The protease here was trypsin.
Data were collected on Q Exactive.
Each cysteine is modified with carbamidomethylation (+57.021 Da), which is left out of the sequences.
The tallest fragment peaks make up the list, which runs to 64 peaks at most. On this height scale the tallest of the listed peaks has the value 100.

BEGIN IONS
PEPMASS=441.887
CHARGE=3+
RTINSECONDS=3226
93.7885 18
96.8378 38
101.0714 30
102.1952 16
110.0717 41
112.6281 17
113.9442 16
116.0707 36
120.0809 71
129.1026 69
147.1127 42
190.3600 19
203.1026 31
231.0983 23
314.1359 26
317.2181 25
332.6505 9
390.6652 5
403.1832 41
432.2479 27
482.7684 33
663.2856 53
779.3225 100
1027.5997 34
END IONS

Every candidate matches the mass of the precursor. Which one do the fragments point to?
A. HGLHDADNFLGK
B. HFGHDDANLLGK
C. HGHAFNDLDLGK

Chosen: C (HGHAFNDLDLGK). b and y ions that find a matching peak: 2 for A, 2 for B and 6 for C.

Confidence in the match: very strong
Assigned peaks:
779.3225: b7
120.0809: imm(F)
129.1026: y1-H2O
147.1127: y1
403.1832: b4
110.0717: imm(H)
432.2479: y4
314.1359: b3-H2O
317.2181: y3
332.6505: b6^2